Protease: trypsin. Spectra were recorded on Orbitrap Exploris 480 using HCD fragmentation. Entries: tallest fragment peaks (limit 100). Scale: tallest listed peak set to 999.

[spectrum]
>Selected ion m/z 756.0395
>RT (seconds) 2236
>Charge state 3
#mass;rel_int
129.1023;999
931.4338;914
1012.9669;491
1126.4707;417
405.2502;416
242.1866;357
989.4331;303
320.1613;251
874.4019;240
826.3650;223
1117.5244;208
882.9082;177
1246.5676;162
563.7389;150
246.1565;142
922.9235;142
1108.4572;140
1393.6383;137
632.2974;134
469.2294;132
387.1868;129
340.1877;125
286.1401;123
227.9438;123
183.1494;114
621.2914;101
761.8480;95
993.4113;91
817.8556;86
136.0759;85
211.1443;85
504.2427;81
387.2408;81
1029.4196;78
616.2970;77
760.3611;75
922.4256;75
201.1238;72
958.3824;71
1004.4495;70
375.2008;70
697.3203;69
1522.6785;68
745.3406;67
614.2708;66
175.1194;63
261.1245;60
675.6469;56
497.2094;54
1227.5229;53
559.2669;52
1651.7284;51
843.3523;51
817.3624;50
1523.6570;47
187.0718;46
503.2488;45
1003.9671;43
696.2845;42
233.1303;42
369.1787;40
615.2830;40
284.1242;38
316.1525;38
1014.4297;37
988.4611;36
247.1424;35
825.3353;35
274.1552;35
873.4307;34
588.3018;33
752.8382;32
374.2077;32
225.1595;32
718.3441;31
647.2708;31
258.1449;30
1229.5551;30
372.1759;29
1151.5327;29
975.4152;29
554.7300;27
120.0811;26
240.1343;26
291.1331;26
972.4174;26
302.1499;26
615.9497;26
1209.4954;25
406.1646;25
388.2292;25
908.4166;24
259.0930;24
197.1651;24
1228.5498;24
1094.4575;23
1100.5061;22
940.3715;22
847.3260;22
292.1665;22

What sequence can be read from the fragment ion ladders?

The precursor, m/z 756.0395 with charge state 3+, has neutral mass 2265.097 Da.

Reading from the C-terminal end, the y series starts at water plus a proton (19.018):
y1 175.1194: +156.1016 = R
y2 246.1565: +71.0371 = A
y3 375.2008: +129.0443 = E
y4 504.2427: +129.0419 = E
y5 632.2974: +128.0547 = Q
y6 760.3611: +128.0637 = Q
y7 874.4019: +114.0408 = N
y8 989.4331: +115.0312 = D
y9 1117.5244: +128.0913 = K
y10 1246.5676: +129.0432 = E
y11 1393.6383: +147.0707 = F
y12 1522.6785: +129.0402 = E
y13 1651.7284: +129.0499 = E
Delta mass, final y ion to intact peptide (MH+): 614.38 = a gap that this step does not resolve

The b series goes from the N-terminus, and its starting value is a proton (1.007):
b2 242.1866: +241.1793 = a gap consistent with K + L/I
b3 405.2502: +163.0636 = Y

Between the cleavages of b 405.2502 and y 1651.7284, by the precursor mass: 210.13 = a gap consistent with L/I + P

That gives [241.1793]Y[210.13]EEFEKDNQQEEAR; these steps do not settle the rest.

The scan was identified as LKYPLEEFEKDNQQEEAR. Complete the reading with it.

Gap 241.1793 -> LK (241.179)
Gap 210.13 -> PL (210.137)
Its calculated mass is 2265.091 Da, and the precursor gives 2265.097.

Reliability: secure, 99%
Assignments: y15++ (931.4338), y16++ (1012.9669), b3 (405.2502), b2 (242.1866), y8 (989.4331), y7 (874.4019), y13++ (826.3650), y9 (1117.5244), y14++ (882.9082), y10 (1246.5676), y2 (246.1565), y15-NH3++ (922.9235), y11 (1393.6383), y5 (632.2974), internal-PLEE (469.2294), internal-PLE (340.1877), internal-PL-CO (183.1494), y15+++ (621.2914), y12++ (761.8480), y13-NH3++ (817.8556), immonium Y (136.0759), internal-PL (211.1443), y4 (504.2427), b3-H2O (387.2408), internal-PLEEF (616.2970), y6 (760.3611), y15-H2O++ (922.4256), y16-NH3++ (1004.4495), y3 (375.2008), y11++ (697.3203), y12 (1522.6785), internal-PLEEFE (745.3406), y1 (175.1194), internal-YP (261.1245), y16+++ (675.6469), y9++ (559.2669), y13 (1651.7284), y13-H2O++ (817.3624), internal-YPLE (503.2488), y16-H2O++ (1003.9671), internal-YP-CO (233.1303), b14-NH3++ (873.4307), y12-H2O++ (752.8382), internal-YPL (374.2077), b2-NH3 (225.1595), y17+++ (718.3441), internal-EK (258.1449), y10-H2O isotope (1229.5551), internal-LEE (372.1759), immonium F (120.0811), internal-EK-H2O (240.1343), internal-EEF (406.1646), internal-EE (259.0930), y10-H2O (1228.5498), y9-NH3 (1100.5061), internal-KY (292.1665)